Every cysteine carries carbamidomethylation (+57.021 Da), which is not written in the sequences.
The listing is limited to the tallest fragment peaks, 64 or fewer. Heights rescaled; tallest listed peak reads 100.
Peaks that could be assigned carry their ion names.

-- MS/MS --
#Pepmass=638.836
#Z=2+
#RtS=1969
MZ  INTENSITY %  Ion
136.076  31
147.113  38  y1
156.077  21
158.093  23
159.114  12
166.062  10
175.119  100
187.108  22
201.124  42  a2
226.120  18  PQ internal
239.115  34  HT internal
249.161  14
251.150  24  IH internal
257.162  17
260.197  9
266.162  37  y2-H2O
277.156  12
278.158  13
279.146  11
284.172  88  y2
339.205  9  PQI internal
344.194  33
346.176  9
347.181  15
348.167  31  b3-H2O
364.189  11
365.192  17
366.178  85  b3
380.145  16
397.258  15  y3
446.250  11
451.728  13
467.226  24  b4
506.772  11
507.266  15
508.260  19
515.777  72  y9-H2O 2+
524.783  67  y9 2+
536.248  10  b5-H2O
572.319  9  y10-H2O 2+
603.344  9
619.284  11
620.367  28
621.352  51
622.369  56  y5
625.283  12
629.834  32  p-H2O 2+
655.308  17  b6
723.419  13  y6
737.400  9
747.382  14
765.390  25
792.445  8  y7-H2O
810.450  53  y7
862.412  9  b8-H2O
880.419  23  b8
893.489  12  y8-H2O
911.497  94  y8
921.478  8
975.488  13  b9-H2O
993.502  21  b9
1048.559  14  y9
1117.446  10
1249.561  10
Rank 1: DIHTSTPQIHK
Posterior probability: 0.99
Close rivals: none
Chemical formula: C55H89N17O18; Matched intensity: 60%; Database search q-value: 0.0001; Observed mass: 1275.657 Da; Residues the ladder does not order: D1-I2, P7-Q8

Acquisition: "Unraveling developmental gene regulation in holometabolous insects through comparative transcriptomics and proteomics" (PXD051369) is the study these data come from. The sample under study is from Bombyx mori. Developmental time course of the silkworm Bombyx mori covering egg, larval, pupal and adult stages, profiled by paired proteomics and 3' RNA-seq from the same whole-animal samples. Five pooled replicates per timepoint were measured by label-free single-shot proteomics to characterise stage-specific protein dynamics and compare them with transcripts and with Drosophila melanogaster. For digestion, trypsin was used. MS instrument: Orbitrap Exploris 480 | fragmentation: HCD.